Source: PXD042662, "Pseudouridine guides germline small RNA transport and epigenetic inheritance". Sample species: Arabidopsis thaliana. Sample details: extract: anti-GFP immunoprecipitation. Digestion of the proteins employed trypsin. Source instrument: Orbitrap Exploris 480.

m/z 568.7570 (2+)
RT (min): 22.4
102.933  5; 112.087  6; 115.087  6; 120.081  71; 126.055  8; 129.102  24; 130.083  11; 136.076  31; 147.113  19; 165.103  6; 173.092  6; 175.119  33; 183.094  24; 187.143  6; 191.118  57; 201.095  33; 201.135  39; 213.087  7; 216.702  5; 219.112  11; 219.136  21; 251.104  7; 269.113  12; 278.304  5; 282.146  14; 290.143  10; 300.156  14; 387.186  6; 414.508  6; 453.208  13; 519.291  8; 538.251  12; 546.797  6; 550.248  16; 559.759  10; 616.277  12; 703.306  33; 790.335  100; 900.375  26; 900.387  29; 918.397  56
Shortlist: {"AFQSSYYDR": "90%"}
Modifications: none
Error: +5.3 ppm
Share of listed intensity explained: 57%
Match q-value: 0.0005
Measured neutral mass: 1135.499 Da
Order not fixed by the main ion series: A1-F2
Fragment assignments: {"112.087": "Imm-R-NH3", "120.081": "Imm-F", "136.076": "Imm-Y", "175.119": "y1+", "191.118": "a2+", "219.112": "b2+", "251.104": "int. SY", "290.143": "y2+", "453.208": "y3+", "616.277": "y4+", "703.306": "y5+", "790.335": "y6+", "900.387": "y7-H2O+", "918.397": "y7+"}